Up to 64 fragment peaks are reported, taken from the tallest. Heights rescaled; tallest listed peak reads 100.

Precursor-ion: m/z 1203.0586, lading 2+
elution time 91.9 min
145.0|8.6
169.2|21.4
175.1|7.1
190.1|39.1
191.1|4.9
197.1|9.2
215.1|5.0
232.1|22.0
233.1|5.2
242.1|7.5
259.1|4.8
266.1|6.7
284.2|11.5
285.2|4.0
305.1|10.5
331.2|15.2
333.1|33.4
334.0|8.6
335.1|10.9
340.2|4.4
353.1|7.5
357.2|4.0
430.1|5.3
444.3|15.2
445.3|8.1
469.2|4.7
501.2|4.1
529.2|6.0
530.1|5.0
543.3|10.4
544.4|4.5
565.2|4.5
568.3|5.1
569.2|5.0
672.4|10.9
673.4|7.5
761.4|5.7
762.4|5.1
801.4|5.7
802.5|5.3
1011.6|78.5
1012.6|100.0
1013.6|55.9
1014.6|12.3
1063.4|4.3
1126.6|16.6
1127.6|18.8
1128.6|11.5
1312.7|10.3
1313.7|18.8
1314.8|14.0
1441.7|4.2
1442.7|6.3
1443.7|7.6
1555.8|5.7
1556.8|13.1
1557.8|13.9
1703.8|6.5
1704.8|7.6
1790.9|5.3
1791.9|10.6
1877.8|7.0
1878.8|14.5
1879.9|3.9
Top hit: (+57.02)-DC(+57.02)PVSSFNEWDPLEEVIVGR (prob. 0.75); or D(+57.02)C(+57.02)PVSSFNEWDPLEEVIVGR (prob. 0.10)
What each peak is (top candidate):
145.0  a(1)
175.1  y(1)
215.1  y(2)-NH3
232.1  y(2)
305.1  a(2)
331.2  y(3)
333.1  b(2)
430.1  b(3)
444.3  y(4)
501.2  a(4)
529.2  b(4)
543.3  y(5)
544.4  y(5)+i
672.4  y(6)
801.4  y(7)
1011.6  y(9)
1126.6  y(10)
1312.7  y(11)
1441.7  y(12)
1555.8  y(13)

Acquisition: Digest: trypsin. Fragmentation used: HCD. Fragment masses are of low resolution, good to about 0.5 m/z.